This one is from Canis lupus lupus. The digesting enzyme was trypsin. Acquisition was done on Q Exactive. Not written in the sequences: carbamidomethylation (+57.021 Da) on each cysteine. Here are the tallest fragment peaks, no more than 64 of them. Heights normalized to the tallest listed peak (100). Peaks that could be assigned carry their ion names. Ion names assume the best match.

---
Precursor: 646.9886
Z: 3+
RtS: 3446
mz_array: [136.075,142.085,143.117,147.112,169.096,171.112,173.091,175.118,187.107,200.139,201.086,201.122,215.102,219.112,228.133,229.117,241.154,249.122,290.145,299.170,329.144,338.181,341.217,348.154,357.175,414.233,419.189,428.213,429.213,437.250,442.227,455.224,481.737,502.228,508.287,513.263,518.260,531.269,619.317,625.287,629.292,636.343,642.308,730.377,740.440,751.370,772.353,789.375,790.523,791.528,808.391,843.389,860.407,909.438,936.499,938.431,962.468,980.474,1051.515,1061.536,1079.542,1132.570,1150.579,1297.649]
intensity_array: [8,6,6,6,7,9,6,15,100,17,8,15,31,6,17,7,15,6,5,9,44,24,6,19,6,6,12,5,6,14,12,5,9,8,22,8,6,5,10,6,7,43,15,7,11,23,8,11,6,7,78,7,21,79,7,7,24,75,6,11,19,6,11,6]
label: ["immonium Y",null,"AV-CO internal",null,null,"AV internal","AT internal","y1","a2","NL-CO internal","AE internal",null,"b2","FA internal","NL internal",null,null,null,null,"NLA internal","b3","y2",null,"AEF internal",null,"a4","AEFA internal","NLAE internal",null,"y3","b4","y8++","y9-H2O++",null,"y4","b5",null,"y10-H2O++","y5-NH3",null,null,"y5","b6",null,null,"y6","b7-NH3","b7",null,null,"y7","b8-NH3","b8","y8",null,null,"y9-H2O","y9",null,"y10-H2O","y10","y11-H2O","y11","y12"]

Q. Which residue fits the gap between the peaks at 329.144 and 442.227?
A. The interval measures 113.083 and matches leucine or isoleucine (L/I), residue mass 113.084.

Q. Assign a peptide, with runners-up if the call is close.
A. DVNLAEFAVATGDQAVYR
Estimated confidence: 99%

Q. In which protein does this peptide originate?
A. Matrix remodeling-associated protein 8 (MXRA8, A0A8P0NKC9), residues 386 to 403.

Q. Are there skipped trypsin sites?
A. No site was missed.